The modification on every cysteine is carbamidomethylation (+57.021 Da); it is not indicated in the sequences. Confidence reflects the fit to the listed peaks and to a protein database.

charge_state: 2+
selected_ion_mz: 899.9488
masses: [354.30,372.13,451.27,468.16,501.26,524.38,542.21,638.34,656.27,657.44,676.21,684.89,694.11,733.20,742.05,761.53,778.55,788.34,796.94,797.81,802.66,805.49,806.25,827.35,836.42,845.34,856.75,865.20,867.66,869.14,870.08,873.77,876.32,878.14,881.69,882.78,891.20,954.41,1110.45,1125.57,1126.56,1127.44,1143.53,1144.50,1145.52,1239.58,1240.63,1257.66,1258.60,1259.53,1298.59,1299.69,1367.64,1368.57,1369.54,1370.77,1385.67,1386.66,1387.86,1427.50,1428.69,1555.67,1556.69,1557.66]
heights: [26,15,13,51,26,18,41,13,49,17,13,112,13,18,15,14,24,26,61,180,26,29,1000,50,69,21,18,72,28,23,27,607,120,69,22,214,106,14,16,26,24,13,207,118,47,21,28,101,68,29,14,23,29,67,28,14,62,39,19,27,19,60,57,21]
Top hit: STPKQNPSNTNEEKPK
Posterior probability: 99%
Mods: none
Mass error: -1.5 ppm
Explained intensity: 52%
Cleavages seen: 8 of 15
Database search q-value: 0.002
From protein: WW domain-binding protein 4 (Wbp4, Q61048)
Measured neutral mass: 1797.883 Da
Fragment assignments: 806.25 [y14++], 1143.53 [y10], 1144.50 [y10 isotope], 891.20 [parent-H2O++], 1257.66 [y11], 1258.60 [y11 isotope], 1368.57 [y12-NH3], 1385.67 [y12], 1555.67 [b14], 1556.69 [b14 isotope], 827.35 [y7-H2O], 656.27 [b6], 542.21 [b5], 1386.66 [y12 isotope], 1367.64 [y12-H2O], 1369.54 [y12-NH3 isotope], 1240.63 [y11-NH3], 1427.50 [b13], 501.26 [y4], 354.30 [y3-H2O], 1125.57 [y10-H2O], 1239.58 [y11-H2O], 845.34 [y7], 1428.69 [b13 isotope], 657.44 [b6 isotope], 1298.59 [b12], 954.41 [b9]

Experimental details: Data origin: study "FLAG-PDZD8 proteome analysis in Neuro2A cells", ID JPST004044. The sample was sourced from Mus musculus. The sample: strain: Neuro2A; material: cells; extract: FLAG immunoprecipitate. Proteins were subjected to digestion with trypsin. MS instrument: LTQ Orbitrap. Fragment m/z values are accurate only to about 0.5.